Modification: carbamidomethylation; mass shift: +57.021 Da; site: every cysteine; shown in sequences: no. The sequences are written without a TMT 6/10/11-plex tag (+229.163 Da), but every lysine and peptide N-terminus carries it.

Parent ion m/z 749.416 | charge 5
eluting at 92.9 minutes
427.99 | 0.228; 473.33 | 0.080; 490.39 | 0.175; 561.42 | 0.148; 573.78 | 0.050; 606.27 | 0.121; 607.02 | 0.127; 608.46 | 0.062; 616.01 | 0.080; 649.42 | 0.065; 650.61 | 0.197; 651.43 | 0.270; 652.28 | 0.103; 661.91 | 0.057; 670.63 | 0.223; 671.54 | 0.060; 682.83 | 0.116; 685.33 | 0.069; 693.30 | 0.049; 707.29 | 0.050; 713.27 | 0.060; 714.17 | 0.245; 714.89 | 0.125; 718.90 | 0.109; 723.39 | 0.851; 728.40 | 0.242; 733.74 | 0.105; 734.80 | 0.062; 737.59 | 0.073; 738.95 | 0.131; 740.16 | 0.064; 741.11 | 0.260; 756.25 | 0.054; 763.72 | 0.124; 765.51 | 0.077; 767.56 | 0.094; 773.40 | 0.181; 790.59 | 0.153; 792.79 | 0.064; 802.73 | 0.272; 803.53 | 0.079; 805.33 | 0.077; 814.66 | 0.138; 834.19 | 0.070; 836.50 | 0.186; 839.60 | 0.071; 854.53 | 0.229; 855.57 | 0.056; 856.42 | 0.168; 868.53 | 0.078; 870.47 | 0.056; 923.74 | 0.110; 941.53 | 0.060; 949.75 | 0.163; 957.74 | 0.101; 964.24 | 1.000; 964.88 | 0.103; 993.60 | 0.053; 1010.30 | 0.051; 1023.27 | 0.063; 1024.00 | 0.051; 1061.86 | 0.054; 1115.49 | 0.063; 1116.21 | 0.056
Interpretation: CFNPPPKPEPFQFGQSSQKPPVAGGK, probability 99%
PTMs: only the fixed ones | Elemental formula: C161[13C]16H272N38[15N]4O44S | Monoisotopic mass: 3742.0476 Da | Bonds covered: 9 of 25 | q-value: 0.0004 | Protein match: Phosphorylated adapter RNA export protein (PHAX, Q9H814) | Species: Homo sapiens | Residues whose order the peaks leave open: C1-N3, P4-K7, P8-E9, P10-Q12, F13-S16, Q18-K19, P20-V22, G24-K26
Marked peaks: 427.99 -> y7++ | 473.33 -> y3-NH3 | 490.39 -> y3 | 561.42 -> y4 | 650.61 -> b7++ | 651.43 -> b3 | 652.28 -> b3 isotope | 670.63 -> y9++ | 714.17 -> y10++ | 763.72 -> b9++ | 836.50 -> y7-H2O | 854.53 -> y7 | 855.57 -> y7 isotope | 923.74 -> y14++ | 949.75 -> b12++ | 964.24 -> b19+++

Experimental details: Origin (species): Homo sapiens. Conditions of this sample: fraction: 5. The protease here was trypsin. These are CID spectra acquired on Orbitrap Fusion Lumos. MS2 resolution: low (0.5 m/z tolerance).